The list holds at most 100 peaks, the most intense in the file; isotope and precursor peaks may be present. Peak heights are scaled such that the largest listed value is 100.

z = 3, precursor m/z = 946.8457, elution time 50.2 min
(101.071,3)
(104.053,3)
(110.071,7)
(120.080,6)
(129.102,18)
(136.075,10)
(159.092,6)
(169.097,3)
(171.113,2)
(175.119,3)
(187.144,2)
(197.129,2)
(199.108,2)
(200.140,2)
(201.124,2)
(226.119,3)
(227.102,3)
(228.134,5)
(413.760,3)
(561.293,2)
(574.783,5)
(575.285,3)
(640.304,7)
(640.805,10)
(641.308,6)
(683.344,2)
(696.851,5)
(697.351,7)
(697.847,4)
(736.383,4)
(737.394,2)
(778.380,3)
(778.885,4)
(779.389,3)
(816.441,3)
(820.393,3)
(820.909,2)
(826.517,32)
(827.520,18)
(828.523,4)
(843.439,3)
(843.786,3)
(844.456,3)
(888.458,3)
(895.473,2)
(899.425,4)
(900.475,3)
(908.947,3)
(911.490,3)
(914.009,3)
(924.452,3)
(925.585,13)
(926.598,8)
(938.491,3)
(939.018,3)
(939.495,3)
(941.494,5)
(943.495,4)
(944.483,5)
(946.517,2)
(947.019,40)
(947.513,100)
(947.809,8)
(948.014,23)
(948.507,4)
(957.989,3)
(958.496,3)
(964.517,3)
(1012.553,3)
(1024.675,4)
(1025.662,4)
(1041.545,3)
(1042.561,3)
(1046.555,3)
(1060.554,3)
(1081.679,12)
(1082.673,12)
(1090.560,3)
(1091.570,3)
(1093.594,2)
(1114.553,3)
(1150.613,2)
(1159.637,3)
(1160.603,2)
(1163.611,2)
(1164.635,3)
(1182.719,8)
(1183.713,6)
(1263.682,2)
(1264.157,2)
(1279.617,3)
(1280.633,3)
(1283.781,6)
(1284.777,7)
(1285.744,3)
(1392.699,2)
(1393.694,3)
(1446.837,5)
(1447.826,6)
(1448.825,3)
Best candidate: HGWKINPEWMIYTTGVVPALSAVIR - confident
Calculated monoisotopic mass: 2837.5051 Da | Mass error: +3.6 ppm | Share of listed intensity explained: 39% | Cleavages seen: 11 of 24 | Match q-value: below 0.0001 | Protein's organism: Akkermansia muciniphila | Precursor neutral mass: 2837.515 Da | Residues whose order the peaks leave open: H1-N6, P7-E8, G15-V16, P18-I24
Marked peaks:
ion	m/z
y_8	826.517
y_8 iso1	827.520
y_9	925.585
y_11	1081.679
y_11 iso1	1082.673
b_10²⁺ iso1	640.805
Imm-Y	136.075
y_12	1182.719
Imm-H	110.071
y_13 iso1	1284.777
b_10²⁺	640.304
b_11²⁺ iso1	697.351
y_12 iso1	1183.713
b_10²⁺ iso2	641.308
Imm-W	159.092
y_13	1283.781
b_11²⁺	696.851
b_9²⁺	574.783
b_8-H2O	944.483
y_14	1446.837
b_6	736.383
b_11²⁺ iso2	697.847
y_8 iso2	828.523
b_15-NH3²⁺	899.425
b_12²⁺ iso1	778.885
y_1	175.119
b_12²⁺	778.380
b_10	1279.617
y_8²⁺	413.760
y_17²⁺	939.018
Imm-M	104.053
b_9²⁺ iso1	575.285
b_11 iso1	1393.694
b_12²⁺ iso2	779.389
b_13-NH3²⁺	820.393
b_11	1392.699

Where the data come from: The sample originates from Akkermansia muciniphila ATCC BAA-835. Experimental condition: strain: MucT (ATCC BAA-835); material: cells; medium: basal medium; treatment: vehicle control; time: 21 h. The enzyme used for digestion was trypsin. Which instrument and fragmentation? Orbitrap Exploris 480 and HCD.